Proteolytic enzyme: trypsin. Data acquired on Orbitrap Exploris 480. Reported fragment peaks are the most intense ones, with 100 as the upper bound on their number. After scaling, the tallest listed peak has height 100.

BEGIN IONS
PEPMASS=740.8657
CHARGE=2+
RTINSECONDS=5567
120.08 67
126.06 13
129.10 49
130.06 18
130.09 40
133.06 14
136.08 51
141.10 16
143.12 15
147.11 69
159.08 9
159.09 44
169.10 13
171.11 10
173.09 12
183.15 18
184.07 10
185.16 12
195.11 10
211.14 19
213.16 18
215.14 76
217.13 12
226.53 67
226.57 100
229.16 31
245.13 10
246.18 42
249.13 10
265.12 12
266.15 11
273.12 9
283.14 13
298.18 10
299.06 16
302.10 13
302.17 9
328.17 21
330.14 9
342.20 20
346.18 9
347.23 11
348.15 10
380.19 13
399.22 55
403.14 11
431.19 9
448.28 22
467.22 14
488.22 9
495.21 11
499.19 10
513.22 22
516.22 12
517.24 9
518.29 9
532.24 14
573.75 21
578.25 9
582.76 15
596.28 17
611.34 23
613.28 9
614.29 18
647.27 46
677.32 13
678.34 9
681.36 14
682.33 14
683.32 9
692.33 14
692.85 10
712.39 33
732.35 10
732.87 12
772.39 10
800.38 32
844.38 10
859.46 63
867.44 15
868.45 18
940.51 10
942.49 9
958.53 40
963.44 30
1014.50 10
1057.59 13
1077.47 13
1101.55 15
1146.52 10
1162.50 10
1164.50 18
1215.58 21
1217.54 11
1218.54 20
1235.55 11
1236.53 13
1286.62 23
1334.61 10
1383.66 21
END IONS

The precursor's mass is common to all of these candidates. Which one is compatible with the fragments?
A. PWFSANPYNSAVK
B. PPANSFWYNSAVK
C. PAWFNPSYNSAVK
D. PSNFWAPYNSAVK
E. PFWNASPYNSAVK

Answer: B
The counts of b and y ions that match are 12 for A, 22 for B, 13 for C, 12 for D and 13 for E.

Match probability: 0.99
Fragment matches: 120.08 -> imm(F), 129.10 -> y(1)-H2O, 130.09 -> y(1)-NH3, 136.08 -> imm(Y), 147.11 -> y(1), 159.09 -> imm(W), 195.11 -> b(2), 229.16 -> y(2)-NH3, 246.18 -> y(2), 266.15 -> b(3), 273.12 -> internal ANS, 283.14 -> internal PAN, 380.19 -> b(4), 467.22 -> b(5), 517.24 -> internal PANSF, 518.29 -> y(5), 596.28 -> b(6)-H2O, 614.29 -> b(6), 681.36 -> y(6), 683.32 -> y(12)-H2O²⁺, 692.33 -> y(12)²⁺, 732.35 -> precursor-NH3²⁺, 800.38 -> b(7), 867.44 -> y(7), 963.44 -> b(8), 1014.50 -> y(8), 1077.47 -> b(9), 1101.55 -> y(9), 1146.52 -> b(10)-H2O, 1164.50 -> b(10), 1215.58 -> y(10), 1217.54 -> b(11)-H2O, 1218.54 -> b(11)-NH3, 1235.55 -> b(11), 1286.62 -> y(11), 1334.61 -> b(12), 1383.66 -> y(12)